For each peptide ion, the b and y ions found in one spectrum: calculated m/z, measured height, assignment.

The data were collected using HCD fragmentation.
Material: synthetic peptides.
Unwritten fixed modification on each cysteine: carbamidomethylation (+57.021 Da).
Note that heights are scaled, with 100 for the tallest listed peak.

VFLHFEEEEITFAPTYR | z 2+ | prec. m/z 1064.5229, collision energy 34
175.119, 59 (y1)
247.144, 39 (b2)
497.287, 28 (b4)
536.283, 37 (y4)
607.320, 14 (y5)
644.355, 19 (b5)
754.388, 9 (y6)
773.398, 10 (b6)
855.436, 36 (y7)
884.912, 11 (y14(2+))
968.520, 29 (y8)
1097.563, 32 (y9)
1160.526, 11 (b9)
1226.605, 23 (y10)
1355.648, 42 (y11)
1484.690, 63 (y12)
1631.759, 100 (y13)
1768.818, 19 (y14)

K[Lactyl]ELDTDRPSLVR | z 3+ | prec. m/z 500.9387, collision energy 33
175.119, 25 (y1)
274.187, 1 (y2)
286.182, 1 (y5(2+))
330.166, 14 (b2)
364.232, 27 (y6(2+))
421.746, 2 (y7(2+))
443.250, 4 (b3)
465.730, 1 (b7(2+))
472.270, 36 (y8(2+))
474.303, 1 (y4)
529.783, 27 (y9(2+))
558.277, 1 (b4)
571.356, 15 (y5)
586.325, 100 (y10(2+))
650.846, 67 (y11(2+))
659.325, 1 (b5)
1027.505, 1 (b8)

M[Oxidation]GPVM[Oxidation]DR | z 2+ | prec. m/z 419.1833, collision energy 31
175.119, 47 (y1)
205.064, 38 (b2)
268.628, 1 (y4(2+))
290.146, 19 (y2)
302.117, 7 (b3)
317.155, 100 (y5(2+))
345.666, 22 (y6(2+))
401.185, 6 (b4)
437.181, 73 (y3)
536.250, 49 (y4)
548.221, 2 (b5)
633.302, 77 (y5)
663.248, 1 (b6)
690.324, 57 (y6)

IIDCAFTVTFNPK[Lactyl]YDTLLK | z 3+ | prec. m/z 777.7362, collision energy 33
147.113, 36 (y1)
187.144, 12 (y3(2+))
227.175, 19 (b2)
260.197, 17 (y2)
342.202, 6 (b3)
373.281, 5 (y3)
474.329, 11 (y4)
525.297, 54 (y8(2+))
589.356, 11 (y5)
752.419, 34 (y6)
952.535, 12 (y7)
1049.588, 100 (y8)
1163.631, 24 (y9)
1411.747, 6 (y11)

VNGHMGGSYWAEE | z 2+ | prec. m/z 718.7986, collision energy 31
136.074, 84 (immonium Y)
148.060, 100 (y1)
214.119, 13 (b2)
277.103, 43 (y2)
348.140, 15 (y3)
408.199, 27 (b4)
452.193, 12 (b9(2+))
539.240, 38 (b5)
545.232, 46 (b10(2+))
580.751, 32 (b11(2+))
596.261, 16 (b6)
645.272, 9 (b12(2+))
653.282, 8 (b7)
697.283, 4 (y5)
740.314, 23 (b8)
841.336, 4 (y7)
903.378, 97 (b9)
1089.457, 63 (b10)
1160.494, 49 (b11)
1289.537, 7 (b12)
1337.521, 2 (y12)

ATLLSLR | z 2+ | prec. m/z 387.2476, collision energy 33
173.092, 13 (b2)
175.119, 100 (y1)
244.663, 1 (y4(2+))
288.203, 6 (y2)
375.235, 45 (y3)
488.319, 73 (y4)
601.403, 57 (y5)
702.451, 6 (y6)

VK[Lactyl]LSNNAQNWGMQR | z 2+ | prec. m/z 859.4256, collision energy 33
175.119, 28 (y1)
300.192, 100 (b2)
303.178, 14 (y2)
413.276, 22 (b3)
434.218, 6 (y3)
491.239, 43 (y4)
677.319, 20 (y5)
791.362, 30 (y6)
799.431, 5 (b7)
919.420, 33 (y7)
990.457, 38 (y8)
1104.500, 29 (y9)
1218.543, 31 (y10)
1305.575, 88 (y11)
1418.659, 82 (y12)